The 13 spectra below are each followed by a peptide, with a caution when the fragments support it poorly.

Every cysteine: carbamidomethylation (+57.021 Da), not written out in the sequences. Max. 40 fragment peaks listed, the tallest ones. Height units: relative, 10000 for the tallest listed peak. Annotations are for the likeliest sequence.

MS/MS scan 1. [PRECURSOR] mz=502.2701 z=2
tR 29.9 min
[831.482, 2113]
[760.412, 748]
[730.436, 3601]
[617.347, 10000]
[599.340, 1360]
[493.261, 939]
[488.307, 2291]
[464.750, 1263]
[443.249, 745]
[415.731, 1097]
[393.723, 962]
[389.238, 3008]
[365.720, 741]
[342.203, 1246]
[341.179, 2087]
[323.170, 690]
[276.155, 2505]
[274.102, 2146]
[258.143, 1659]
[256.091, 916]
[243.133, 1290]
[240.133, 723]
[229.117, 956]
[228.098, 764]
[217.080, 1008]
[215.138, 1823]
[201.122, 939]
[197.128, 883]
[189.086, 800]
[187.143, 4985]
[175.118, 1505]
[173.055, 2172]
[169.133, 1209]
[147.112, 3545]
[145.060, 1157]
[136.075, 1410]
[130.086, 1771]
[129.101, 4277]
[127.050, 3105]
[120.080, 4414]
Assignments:
  129.101 y1-H2O
  130.086 y1-NH3
  145.060 a2
  147.112 y1
  173.055 b2
  187.143 internal-TI-CO
  189.086 internal-DT-CO
  197.128 internal-TI-H2O
  201.122 internal-EV-CO
  215.138 internal-TI
  217.080 internal-DT
  229.117 internal-EV
  243.133 internal-IE
  256.091 b3-H2O
  258.143 y2-H2O
  274.102 b3
  276.155 y2
  342.203 internal-IEV
  365.720 y6++
  389.238 y3
  443.249 internal-TIEV
  464.750 y8-H2O++
  488.307 y4
  493.261 precursor-H2O++
  599.340 y5-H2O
  617.347 y5
  730.436 y6
  831.482 y7
Top hit: GDTIEVLEK
Confidence: 99%

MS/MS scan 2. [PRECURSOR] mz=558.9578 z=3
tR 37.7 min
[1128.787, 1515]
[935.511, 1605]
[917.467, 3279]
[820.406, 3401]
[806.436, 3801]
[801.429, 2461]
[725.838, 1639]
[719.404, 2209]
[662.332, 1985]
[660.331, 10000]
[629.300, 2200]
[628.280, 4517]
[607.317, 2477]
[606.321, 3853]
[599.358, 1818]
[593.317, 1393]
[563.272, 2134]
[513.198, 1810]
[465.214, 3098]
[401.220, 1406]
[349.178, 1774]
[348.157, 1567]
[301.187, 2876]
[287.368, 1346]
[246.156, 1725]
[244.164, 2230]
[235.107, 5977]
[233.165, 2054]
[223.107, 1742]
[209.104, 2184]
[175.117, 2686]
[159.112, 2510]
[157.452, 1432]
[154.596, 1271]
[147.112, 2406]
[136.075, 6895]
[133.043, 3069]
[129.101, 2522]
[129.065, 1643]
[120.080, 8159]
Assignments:
  120.080 imm(F)
  129.101 y1-H2O
  136.075 imm(Y)
  147.112 y1
  209.104 b2
  244.164 y2
  301.187 y3
  465.214 b4
  606.321 y6
  628.280 b5
  719.404 y7
  806.436 y8
  917.467 y9-NH3
Top hit: AHQQYIQSLTGFGPK
Confidence: 99%

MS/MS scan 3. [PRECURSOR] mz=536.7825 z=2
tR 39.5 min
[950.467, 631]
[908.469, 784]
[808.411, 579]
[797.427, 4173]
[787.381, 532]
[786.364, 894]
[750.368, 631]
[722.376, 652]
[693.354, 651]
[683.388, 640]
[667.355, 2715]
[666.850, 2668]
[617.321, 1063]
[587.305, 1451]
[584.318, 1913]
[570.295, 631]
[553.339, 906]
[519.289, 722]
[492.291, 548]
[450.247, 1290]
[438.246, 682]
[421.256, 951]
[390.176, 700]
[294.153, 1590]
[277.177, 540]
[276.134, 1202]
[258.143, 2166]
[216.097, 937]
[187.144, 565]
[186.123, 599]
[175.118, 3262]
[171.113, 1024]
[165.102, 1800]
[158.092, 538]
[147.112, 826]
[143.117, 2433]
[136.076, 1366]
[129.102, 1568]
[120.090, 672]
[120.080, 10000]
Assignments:
  120.080 imm(F)
  136.076 imm(Y)
  158.092 y1-NH3
  175.118 y1
  276.134 b2
  390.176 b3
  421.256 y3
  584.318 y4
  683.388 y5
  797.427 y6
  908.469 y7-NH3
Top hit: FQNVYVFR
Confidence: 90%

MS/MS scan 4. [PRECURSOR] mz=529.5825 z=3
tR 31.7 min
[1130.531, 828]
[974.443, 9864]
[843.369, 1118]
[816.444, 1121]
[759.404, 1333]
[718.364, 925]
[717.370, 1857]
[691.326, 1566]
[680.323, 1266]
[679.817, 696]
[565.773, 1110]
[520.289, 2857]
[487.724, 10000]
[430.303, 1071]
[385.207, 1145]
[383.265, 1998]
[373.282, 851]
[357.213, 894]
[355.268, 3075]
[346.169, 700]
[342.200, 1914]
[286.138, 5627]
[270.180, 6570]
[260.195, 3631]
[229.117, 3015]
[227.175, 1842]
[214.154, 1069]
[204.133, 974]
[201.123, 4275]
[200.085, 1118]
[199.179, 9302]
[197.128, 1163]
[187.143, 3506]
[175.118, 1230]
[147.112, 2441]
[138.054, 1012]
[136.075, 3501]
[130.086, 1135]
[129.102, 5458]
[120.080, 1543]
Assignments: none made
Top hit: not identified

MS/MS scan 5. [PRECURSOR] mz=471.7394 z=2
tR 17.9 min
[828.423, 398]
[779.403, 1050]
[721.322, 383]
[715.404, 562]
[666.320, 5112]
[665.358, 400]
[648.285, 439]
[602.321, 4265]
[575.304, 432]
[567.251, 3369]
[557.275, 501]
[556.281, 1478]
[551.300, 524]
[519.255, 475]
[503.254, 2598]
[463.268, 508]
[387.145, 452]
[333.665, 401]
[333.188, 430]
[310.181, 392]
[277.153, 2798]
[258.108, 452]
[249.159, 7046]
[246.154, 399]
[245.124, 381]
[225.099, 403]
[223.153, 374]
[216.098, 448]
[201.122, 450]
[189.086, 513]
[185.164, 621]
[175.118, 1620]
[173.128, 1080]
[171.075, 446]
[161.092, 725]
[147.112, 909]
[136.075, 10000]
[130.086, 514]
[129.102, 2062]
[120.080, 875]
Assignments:
  136.075 imm(Y)
  175.118 y1
  245.124 y2-NH3
  249.159 a2
  277.153 b2
  333.188 y3
  333.665 y6++
  503.254 y5-CH4SO
  567.251 y5
  602.321 y6-CH4SO
  666.320 y6
  715.404 y7-CH4SO
  779.403 y7
Top hit: YLVSM[+15.9949]ASR
Confidence: 85%
Alternatives: another sequence or form (prob. 15%)

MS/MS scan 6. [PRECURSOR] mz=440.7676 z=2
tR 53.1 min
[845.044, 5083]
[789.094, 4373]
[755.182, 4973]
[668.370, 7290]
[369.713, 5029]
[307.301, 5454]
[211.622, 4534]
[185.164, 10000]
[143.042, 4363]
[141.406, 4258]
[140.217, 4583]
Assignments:
  185.164 a2
  668.370 y5
Top hit: IVFVFQK
Confidence: 20%
Alternatives: LVFVFQK (prob. 20%); another sequence or form (prob. 60%)
Mass alone cannot separate the I and L versions.

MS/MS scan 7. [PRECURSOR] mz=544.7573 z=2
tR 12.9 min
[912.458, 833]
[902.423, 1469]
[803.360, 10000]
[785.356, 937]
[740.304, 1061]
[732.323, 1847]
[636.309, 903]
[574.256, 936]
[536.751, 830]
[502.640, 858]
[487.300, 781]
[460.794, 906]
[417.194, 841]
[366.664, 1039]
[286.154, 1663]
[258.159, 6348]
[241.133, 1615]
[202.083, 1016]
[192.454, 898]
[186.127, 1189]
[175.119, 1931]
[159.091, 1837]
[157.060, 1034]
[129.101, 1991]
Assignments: none made
Top hit: none found

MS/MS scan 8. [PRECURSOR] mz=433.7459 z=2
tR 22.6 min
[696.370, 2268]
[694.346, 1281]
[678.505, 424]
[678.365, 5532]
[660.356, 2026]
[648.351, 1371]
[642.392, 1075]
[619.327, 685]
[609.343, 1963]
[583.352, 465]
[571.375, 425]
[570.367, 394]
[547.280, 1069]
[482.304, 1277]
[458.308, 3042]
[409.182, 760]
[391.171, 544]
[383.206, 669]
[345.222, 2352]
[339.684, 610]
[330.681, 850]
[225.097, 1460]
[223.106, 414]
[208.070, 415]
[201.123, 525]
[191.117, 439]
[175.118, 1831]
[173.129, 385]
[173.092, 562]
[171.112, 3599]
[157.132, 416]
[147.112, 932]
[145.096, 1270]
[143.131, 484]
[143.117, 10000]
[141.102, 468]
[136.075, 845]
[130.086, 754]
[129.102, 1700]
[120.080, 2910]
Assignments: none made
Top hit: none found

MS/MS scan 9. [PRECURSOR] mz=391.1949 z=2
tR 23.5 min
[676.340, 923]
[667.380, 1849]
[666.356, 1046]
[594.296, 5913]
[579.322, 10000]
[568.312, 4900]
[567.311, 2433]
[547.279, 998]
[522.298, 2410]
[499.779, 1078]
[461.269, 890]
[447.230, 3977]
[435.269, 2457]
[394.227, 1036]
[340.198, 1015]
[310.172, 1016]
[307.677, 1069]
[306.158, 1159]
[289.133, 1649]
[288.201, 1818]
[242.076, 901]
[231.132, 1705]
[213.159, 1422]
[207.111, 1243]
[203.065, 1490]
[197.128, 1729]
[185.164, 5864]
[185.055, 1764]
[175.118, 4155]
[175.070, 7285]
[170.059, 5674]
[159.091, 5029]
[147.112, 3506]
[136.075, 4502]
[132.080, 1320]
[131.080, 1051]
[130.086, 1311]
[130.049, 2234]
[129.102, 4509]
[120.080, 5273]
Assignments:
  120.080 imm(F)
  175.070 a2
  175.118 y1
  185.055 b2-H2O
  203.065 b2
  242.076 b3-H2O
  288.201 y2
  435.269 y3
  522.298 y4
  579.322 y5
  666.356 y6
Top hit: DSGSFLR
Confidence: 98%

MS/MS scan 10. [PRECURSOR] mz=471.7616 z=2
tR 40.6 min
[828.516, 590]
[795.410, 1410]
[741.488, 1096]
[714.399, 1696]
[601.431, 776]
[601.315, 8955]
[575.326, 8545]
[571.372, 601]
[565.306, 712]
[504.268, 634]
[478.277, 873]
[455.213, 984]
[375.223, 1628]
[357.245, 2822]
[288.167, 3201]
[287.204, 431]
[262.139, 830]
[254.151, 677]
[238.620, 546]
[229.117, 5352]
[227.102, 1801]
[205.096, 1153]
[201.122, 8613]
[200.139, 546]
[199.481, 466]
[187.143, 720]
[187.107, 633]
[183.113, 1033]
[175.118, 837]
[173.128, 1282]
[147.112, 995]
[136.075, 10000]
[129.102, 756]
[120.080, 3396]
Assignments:
  129.102 y1-H2O
  147.112 y1
  201.122 a2
  229.117 b2
  262.139 y2
  375.223 y3
  455.213 internal-PEID
  504.268 y4
  601.315 y5
  714.399 y6
Top hit: DLIPEIDK
Confidence: 98%

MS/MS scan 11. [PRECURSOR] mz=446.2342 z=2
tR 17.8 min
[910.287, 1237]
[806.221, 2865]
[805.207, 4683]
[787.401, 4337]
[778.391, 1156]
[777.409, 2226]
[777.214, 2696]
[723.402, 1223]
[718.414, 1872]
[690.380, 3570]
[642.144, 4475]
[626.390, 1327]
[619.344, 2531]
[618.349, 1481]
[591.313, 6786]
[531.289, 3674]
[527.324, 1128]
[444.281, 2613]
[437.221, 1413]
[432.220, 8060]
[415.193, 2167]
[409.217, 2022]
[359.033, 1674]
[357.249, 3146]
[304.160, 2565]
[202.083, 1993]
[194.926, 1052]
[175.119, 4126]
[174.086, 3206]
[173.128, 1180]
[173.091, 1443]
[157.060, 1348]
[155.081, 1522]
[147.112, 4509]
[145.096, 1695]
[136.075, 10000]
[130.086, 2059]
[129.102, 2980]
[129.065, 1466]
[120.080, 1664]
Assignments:
  129.102 y1-H2O
  130.086 y1-NH3
  147.112 y1
  174.086 a2
  202.083 b2
  357.249 y3
  437.221 precursor-H2O++
  444.281 y4
  591.313 y5
  690.380 y6
  777.409 y7
Top hit: NSVM[+15.9949]SPLK
Confidence: 98%

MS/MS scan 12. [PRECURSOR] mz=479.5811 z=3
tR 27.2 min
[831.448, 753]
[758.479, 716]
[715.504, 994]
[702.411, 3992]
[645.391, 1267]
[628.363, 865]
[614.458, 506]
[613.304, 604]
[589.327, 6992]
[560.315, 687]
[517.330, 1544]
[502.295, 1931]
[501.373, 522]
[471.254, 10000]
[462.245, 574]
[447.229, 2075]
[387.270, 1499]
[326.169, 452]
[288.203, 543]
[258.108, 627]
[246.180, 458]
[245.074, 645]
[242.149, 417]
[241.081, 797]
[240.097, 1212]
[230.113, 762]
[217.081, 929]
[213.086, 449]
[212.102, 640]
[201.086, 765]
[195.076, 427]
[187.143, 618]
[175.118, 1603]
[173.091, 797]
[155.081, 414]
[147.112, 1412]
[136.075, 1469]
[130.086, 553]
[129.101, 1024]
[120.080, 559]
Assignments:
  136.075 imm(Y)
  175.118 y1
  447.229 y4
  560.315 y5
  613.304 b6
Top hit: AGHLYAYTISANR
Confidence: 85%
Alternatives: another sequence or form (prob. 15%)

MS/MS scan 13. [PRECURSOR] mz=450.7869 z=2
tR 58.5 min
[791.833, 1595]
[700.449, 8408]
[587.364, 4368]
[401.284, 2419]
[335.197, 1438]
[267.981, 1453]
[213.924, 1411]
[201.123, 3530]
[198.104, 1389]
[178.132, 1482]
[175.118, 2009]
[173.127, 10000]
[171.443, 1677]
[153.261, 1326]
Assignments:
  173.127 a2
  175.118 y1
  201.123 b2
  401.284 y3
  587.364 y4
  700.449 y5
Top hit: SILWLLR
Confidence: 85%
Alternatives: another sequence or form (prob. 15%)

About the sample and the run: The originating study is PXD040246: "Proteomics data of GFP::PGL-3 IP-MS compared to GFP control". Sample from Caenorhabditis elegans. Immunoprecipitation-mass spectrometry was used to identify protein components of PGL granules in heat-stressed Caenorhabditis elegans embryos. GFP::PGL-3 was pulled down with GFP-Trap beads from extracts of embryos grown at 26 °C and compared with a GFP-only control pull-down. Recorded for this sample: material: embryos; treatment: heat stress (26 °C); extract: GFP-Trap immunoprecipitation. Proteins were digested with trypsin. The measurements used Orbitrap Exploris 480 as the mass spectrometer and HCD for fragmentation.